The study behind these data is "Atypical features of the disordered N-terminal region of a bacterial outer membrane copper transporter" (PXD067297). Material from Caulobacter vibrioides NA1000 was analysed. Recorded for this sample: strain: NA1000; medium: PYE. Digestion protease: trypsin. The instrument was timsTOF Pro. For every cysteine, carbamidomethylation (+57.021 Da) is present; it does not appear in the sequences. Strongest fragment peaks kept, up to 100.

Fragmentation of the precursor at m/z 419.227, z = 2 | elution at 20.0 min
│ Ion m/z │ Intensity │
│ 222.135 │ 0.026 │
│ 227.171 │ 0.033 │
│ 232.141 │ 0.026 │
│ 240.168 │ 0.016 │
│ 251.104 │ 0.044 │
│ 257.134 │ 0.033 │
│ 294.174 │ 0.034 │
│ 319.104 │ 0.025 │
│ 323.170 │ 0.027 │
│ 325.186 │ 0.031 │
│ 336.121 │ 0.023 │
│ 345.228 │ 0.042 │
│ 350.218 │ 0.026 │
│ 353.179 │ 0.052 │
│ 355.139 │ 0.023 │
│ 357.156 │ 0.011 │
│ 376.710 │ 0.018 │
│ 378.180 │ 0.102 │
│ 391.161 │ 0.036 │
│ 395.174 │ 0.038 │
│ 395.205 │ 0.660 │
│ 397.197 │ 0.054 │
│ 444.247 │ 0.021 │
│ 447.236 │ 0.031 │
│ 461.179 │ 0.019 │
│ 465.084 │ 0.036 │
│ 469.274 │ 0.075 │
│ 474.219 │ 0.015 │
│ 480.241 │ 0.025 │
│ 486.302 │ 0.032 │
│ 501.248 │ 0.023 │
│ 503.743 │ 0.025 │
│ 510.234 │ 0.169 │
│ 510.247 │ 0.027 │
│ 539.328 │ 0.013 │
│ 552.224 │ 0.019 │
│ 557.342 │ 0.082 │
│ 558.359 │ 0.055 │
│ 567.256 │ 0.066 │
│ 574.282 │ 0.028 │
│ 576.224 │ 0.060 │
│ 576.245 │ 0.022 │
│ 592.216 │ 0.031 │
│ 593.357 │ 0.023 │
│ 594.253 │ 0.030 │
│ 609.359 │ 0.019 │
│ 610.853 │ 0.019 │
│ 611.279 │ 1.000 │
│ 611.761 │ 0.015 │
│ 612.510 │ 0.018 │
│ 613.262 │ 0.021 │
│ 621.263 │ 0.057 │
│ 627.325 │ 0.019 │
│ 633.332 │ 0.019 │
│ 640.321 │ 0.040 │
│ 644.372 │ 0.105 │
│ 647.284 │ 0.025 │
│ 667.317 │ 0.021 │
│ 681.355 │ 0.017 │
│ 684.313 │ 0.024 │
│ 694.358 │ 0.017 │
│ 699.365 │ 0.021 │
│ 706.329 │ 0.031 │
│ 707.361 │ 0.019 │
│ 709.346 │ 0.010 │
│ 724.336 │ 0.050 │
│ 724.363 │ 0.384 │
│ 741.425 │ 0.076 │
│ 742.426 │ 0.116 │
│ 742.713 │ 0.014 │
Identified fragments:
232.14  y2
395.21  y3
510.23  y4
611.28  y5
724.36  y6
378.18  y3-NH3
594.25  y5-NH3
336.12  int DYG
Plausible peptides:
#1 LITDYGR: 99%
Theoretical neutral mass: 836.4392 Da; Explained intensity: 54%; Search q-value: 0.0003; Species: Caulobacter vibrioides; Precursor neutral mass: 836.439 Da